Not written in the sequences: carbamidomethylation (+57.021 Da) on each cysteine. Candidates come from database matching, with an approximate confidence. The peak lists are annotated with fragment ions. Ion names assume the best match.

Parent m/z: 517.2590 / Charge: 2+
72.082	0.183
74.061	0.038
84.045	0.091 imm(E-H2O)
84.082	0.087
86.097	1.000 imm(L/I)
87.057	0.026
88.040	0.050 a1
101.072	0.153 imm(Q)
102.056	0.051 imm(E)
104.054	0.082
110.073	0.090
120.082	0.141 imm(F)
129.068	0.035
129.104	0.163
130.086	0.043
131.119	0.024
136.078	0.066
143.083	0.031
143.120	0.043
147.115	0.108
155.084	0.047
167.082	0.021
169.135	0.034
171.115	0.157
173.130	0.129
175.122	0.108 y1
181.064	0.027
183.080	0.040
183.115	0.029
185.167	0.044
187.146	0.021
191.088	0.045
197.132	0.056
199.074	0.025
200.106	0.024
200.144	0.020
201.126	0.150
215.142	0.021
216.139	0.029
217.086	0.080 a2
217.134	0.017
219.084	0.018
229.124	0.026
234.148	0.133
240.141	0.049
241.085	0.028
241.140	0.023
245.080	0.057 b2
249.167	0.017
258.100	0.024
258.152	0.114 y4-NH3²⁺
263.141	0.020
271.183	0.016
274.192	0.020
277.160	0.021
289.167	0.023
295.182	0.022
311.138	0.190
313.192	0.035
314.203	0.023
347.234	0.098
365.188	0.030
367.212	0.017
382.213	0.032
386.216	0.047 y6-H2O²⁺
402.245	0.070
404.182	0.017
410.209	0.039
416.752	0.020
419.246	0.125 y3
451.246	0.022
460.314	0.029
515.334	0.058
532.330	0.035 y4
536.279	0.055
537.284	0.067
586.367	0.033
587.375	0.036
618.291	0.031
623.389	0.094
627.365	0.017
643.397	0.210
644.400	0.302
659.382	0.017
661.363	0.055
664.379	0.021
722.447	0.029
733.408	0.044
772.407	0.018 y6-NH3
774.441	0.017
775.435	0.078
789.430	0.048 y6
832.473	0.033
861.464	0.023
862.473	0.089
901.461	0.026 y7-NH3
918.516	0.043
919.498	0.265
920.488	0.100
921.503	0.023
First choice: DEQEIPFR
Confidence: 0.65

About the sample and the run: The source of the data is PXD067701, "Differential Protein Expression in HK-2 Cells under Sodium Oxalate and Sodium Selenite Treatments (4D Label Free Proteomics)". Organism: Homo sapiens. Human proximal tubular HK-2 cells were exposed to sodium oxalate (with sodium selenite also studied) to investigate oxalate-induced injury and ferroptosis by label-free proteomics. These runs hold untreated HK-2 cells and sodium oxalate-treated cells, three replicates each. Sample details: strain: HK-2; material: cells. Digested with trypsin. Acquired on Q Exactive with HCD.